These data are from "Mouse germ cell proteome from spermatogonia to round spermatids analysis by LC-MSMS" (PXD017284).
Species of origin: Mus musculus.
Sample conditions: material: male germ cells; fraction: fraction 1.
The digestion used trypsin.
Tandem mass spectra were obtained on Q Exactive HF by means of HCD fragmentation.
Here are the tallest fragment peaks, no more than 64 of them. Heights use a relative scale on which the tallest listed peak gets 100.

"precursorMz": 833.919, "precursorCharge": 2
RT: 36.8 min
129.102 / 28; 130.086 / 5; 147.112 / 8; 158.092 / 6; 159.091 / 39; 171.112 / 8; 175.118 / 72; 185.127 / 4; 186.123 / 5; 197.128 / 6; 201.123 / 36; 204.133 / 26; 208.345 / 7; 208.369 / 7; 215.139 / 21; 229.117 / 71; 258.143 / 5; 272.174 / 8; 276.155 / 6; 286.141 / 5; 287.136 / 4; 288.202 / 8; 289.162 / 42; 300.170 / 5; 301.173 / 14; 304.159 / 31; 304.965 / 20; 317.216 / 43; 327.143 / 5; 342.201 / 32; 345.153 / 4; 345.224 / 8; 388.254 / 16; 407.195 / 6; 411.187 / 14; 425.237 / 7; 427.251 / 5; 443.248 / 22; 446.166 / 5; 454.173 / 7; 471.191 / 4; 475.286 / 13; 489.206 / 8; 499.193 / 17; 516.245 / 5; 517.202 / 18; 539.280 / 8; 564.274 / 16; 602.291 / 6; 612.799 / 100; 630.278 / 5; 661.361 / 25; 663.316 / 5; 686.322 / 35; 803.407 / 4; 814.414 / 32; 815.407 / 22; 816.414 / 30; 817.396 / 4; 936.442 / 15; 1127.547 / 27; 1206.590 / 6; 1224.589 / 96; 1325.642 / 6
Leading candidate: DLLTPPTDKPGQDNR
Confidence: 99%
PTMs: none
Calculated monoisotopic mass: 1665.8322 Da
Intensity explained: 55%
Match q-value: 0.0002
Taxon: Mus musculus
Assigned peaks:
ion	m/z
y11²⁺	612.799
y11	1224.589
y1	175.118
b2	229.117
y2	289.162
a2	201.123
y6	686.322
b3	342.201
y7	814.414
y10	1127.547
b4	443.248
int LT	215.139
y10²⁺	564.274
int PPTD	411.187
int PPTDK	539.280
b4-H2O	425.237
int LT-H2O	197.128
y1-NH3	158.092
y11-H2O	1206.590
y12	1325.642